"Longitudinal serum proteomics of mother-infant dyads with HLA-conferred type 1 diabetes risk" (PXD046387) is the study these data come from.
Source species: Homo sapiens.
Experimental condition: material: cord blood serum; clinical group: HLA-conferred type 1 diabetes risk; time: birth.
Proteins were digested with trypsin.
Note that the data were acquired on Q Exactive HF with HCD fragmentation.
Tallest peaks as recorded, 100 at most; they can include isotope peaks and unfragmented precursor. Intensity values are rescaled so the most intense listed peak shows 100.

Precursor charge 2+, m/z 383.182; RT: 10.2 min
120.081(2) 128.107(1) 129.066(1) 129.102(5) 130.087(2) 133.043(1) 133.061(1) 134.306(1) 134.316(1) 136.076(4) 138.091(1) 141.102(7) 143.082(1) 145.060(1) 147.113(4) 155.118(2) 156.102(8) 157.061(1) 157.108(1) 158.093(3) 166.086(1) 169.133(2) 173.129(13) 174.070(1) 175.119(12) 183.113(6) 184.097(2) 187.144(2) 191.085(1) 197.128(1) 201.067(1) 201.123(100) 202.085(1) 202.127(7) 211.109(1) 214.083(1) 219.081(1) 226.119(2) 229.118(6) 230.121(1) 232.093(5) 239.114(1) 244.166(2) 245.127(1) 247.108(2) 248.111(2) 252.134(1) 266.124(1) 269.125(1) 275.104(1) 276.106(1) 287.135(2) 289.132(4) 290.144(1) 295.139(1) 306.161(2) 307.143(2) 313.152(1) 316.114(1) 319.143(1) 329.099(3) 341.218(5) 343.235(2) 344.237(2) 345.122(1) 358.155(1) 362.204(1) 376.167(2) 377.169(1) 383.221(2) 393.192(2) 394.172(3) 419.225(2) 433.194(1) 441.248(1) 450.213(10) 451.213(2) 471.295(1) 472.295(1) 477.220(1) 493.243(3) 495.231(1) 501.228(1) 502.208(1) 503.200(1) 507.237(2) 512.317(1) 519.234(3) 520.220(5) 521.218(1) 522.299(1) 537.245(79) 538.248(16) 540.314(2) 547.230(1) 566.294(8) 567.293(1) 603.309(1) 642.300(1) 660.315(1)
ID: DISGSMR, probability 0.98
Mods: none
Calculated mass: 764.3487 Da
Share of listed intensity explained: 65%
Cleavages seen: 5 of 6
Protein match: Inter-alpha-trypsin inhibitor heavy chain H1 (ITIH1, P19827)
Protein positions: 298-304
Termini: one end was not made by the enzyme
Stretches of unproven order: D1-I2
Fragment matches: 201.123 a_2, 537.245 y_5, 538.248 y_5 isotope, 175.119 y_1, 450.213 y_4, 202.127 a_2 isotope, 229.118 b_2, 232.093 int SGS, 520.220 y_5-NH3, 289.132 y_2-NH3, 158.093 y_1-NH3, 519.234 y_5-H2O, 393.192 y_3, 376.167 y_3-NH3, 306.161 y_2, 451.213 y_4 isotope, 269.125 y_5^2, 191.085 int SM-CO, 214.083 int SGS-H2O, 219.081 int SM, 157.108 y_1-H2O, 145.060 int SG, 230.121 b_2 isotope, 211.109 b_2-H2O, 377.169 y_3-NH3 isotope, 201.067 int SM-H2O